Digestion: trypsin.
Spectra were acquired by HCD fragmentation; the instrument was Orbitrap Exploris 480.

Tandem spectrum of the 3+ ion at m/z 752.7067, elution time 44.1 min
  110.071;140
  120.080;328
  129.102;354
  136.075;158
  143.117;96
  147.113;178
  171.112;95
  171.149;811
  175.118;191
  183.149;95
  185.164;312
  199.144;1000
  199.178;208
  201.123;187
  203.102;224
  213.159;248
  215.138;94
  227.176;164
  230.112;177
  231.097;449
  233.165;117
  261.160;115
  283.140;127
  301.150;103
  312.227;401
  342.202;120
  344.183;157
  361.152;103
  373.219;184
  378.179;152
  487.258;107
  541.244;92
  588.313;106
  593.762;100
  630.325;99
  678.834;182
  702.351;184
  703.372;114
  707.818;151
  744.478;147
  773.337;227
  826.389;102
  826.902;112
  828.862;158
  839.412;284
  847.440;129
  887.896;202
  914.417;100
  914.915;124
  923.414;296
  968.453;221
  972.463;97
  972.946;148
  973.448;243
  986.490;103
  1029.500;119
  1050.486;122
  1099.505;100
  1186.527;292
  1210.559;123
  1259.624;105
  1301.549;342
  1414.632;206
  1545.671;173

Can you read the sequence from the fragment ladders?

In neutral form, the 3+ precursor at m/z 752.7067 has a mass of 2255.098 Da.

y series (read from the C-terminus; start 19.018, water plus a proton):
y1 175.118: +156.100 = R
y3 373.219: +198.101 = perhaps P + T (order unknown)
y4 487.258: +114.039 = N
y5 588.313: +101.055 = T
y6 702.351: +114.038 = N
y7 839.412: +137.061 = H
y8 968.453: +129.041 = E
y9 1099.505: +131.052 = M
y10 1186.527: +87.022 = S
y11 1301.549: +115.022 = D
y12 1414.632: +113.083 = L/I
y13 1545.671: +131.039 = M
How far from the last y ion to MH+? 710.43 = an open gap

Reading from the N-terminal end, the b series starts at a proton (1.007):
b2 199.144: +198.137 = tentatively V + V
b3 312.227: +113.083 = L/I

Between the cleavages of b 312.227 and y 1545.671, by the precursor mass: 399.21 = an open gap

So far the sequence reads {198.137}L{399.21}MLDSMEHNTN{198.101}R, with masses in place of the unread parts. Any L could be I.

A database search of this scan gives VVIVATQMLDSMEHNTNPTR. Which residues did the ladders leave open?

VV weighs 198.137, for the gap of 198.137.
VATQ weighs 399.212, for the gap of 399.21.
PT weighs 198.100, for the gap of 198.101.
Its calculated mass is 2255.104 Da, and the precursor gives 2255.098.

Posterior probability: 99%
Peaks accounted for:
* 199.144 = b2
* 171.149 = a2
* 312.227 = b3
* 1301.549 = y11
* 185.164 = int(VI-CO)
* 923.414 = y16^2+
* 1186.527 = y10
* 839.412 = y7
* 213.159 = int(VI)
* 973.448 = y17^2+ M+1
* 773.337 = y13^2+
* 968.453 = y8
* 1414.632 = y12
* 887.896 = y15^2+
* 175.118 = y1
* 373.219 = y3
* 702.351 = y6
* 230.112 = int(TQ)
* 1545.671 = y13
* 828.862 = y14-NH3^2+
* 707.818 = y12^2+
* 972.946 = y17^2+
* 110.071 = immonium H
* 283.140 = int(ATQ-H2O)
* 914.915 = y16-H2O^2+ M+1
* 1029.500 = y18^2+
* 487.258 = y4
* 588.313 = y5
* 301.150 = int(ATQ)
* 361.152 = int(TQM)
* 826.389 = b15-NH3^2+
* 1099.505 = y9
* 593.762 = y10^2+
* 914.417 = y16-H2O^2+
* 143.117 = int(VA-CO)
* 171.112 = int(VA)
* 541.244 = y9-H2O^2+